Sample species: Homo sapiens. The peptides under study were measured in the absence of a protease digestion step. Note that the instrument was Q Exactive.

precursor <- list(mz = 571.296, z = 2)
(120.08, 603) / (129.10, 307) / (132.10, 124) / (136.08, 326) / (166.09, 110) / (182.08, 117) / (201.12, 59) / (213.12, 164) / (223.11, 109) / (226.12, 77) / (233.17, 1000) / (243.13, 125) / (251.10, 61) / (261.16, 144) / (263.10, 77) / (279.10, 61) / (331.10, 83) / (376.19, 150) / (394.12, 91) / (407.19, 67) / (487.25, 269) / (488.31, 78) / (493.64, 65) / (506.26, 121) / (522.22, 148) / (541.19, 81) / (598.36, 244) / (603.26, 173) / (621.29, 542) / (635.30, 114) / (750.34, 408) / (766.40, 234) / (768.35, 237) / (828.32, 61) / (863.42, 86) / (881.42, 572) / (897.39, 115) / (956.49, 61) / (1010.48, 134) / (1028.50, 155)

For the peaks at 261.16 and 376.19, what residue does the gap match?
The interval measures 115.03 and matches aspartate (D), residue mass 115.03.

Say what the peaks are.
132.10 is y1, 136.08 is immonium Y, 233.17 is a2, 243.13 is y2-H2O, 251.10 is internal DY-CO, 261.16 is b2, 263.10 is internal FD, 279.10 is internal DY, 376.19 is b3, 394.12 is internal DYD, 407.19 is internal YDK, 488.31 is y4, 506.26 is internal YDKV, 522.22 is internal DYDK, 541.19 is internal FDYD, 766.40 is y6, 863.42 is b7-H2O, 1010.48 is b8, 1028.50 is y8

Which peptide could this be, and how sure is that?
LFDYDKVEL (confident, 99%)

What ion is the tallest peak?
m/z 233.17 = a2; the first 2 residues (LF), charge 1+, minus CO.

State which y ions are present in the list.
y1, y4, y6 and y8.

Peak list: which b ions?
b2, b3 and b8.